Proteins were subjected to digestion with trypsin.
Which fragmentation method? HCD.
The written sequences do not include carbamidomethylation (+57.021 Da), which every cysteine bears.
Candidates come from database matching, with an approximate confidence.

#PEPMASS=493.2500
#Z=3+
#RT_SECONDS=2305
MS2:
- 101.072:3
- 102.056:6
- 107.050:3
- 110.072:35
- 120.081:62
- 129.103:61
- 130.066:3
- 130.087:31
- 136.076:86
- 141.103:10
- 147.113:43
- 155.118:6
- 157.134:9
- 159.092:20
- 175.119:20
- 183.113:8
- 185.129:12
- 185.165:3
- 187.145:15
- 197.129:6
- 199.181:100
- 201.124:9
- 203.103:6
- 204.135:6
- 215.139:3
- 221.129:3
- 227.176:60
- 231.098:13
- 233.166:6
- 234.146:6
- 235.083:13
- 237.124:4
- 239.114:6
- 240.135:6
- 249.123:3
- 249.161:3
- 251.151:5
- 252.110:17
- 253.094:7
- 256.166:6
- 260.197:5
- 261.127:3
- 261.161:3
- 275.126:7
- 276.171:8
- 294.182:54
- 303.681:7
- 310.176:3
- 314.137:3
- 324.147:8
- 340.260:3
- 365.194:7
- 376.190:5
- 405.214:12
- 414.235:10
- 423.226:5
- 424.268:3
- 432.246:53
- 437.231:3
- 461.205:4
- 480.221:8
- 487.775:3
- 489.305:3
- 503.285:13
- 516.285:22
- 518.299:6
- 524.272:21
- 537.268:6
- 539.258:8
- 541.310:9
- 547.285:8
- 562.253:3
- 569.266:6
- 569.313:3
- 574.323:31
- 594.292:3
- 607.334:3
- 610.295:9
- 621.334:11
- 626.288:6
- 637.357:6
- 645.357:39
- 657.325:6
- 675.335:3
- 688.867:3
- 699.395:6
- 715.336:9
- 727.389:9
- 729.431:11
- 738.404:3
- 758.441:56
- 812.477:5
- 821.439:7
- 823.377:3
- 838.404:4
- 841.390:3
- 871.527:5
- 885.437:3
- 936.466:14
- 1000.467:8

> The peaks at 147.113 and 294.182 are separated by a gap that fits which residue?
That is a gap of 147.069, so it matches phenylalanine (F) (residue mass 147.068).

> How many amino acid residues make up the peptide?
The peptide is 12 residues long.

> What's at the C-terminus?
Lysine, i.e. K.

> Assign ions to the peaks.
147.113: y1 +K | 294.182: y2 +F | 423.226: y3 +E | 524.272: y4 +T | 637.357: y5 +L | 738.404: y6 +T | 885.437: y7 +M(+15.99) | 1000.467: y8 +D | 569.266: y9 2+ +H | 626.288: y10 2+ +N | 227.176: b2 +IL | 841.390: b7 | 129.103: y1-H2O | 130.087: y1-NH3 | 276.171: y2-H2O | 405.214: y3-H2O | 310.176: y5-H2O 2+ | 821.439: y7-CH4SO | 537.268: y9-CH4SO 2+ | 594.292: y10-CH4SO 2+ | 823.377: b7-H2O | 936.466: b8-H2O | 199.181: a2 | 365.194: LNH internal | 480.221: LNHD internal | 102.056: imm E | 110.072: imm H | 120.081: imm F

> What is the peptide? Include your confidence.
ILNHDM(+15.99)TLTEFK
Assignment confidence: high
Also possible: none close

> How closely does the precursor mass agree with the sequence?
Error -0.1 ppm vs. calculated m/z 493.2500.

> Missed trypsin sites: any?
No missed sites.

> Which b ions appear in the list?
b2 and b7.

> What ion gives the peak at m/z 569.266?
m/z 569.266 is identified as y9 2+, representing the last 9 residues (HDMTLTEFK), charge 2+.